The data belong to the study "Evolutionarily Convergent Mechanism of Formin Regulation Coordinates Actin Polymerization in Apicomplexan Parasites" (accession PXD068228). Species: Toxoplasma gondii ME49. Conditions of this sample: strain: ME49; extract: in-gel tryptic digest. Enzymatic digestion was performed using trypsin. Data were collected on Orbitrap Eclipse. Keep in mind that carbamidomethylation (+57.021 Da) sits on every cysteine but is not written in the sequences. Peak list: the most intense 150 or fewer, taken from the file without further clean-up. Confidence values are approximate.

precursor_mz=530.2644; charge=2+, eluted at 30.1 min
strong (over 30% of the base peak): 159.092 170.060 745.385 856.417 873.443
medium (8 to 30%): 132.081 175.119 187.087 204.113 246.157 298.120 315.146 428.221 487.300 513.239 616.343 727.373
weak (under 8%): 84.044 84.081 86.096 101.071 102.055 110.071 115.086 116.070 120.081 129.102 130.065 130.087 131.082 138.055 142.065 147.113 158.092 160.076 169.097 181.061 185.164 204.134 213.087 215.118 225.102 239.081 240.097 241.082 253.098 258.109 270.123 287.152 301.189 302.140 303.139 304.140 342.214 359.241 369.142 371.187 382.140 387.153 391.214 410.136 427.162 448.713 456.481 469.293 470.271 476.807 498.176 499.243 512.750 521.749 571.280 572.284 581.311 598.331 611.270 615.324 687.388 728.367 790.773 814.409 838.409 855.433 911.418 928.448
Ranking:
1. WQEEQLAR: almost certain, 99%
Monoisotopic mass: 1058.5145 Da
Backbone bonds with an ion: 7 of 7
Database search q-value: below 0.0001
Protein match: Eukaryotic initiation factor-3 subunit 10, putative (TGME49_201680, S8GP08)
Measured neutral mass: 1058.514 Da
Identified fragments:
y(1)	175.119
y(2)	246.157
y(3)	359.241
y(4)	487.300
y(5)	616.343
y(6)	745.385
y(7)	873.443
b(2)	315.146
y(1)-NH3	158.092
y(3)-NH3	342.214
y(4)-H2O	469.293
y(4)-NH3	470.271
y(5)-H2O	598.331
y(6)-H2O	727.373
y(7)-H2O	855.433
y(7)-NH3	856.417
y(7)-H2O(2+)	428.221
b(2)-NH3	298.120
b(3)-NH3	427.162
a(2)	287.152
parent-NH3(2+)	521.749
int QE-H2O	240.097
int QE	258.109
int QEE-H2O	369.142
int QEE	387.153
immonium E-H2O	84.044
immonium L/I	86.096
immonium Q	101.071
immonium E	102.055
immonium W	159.092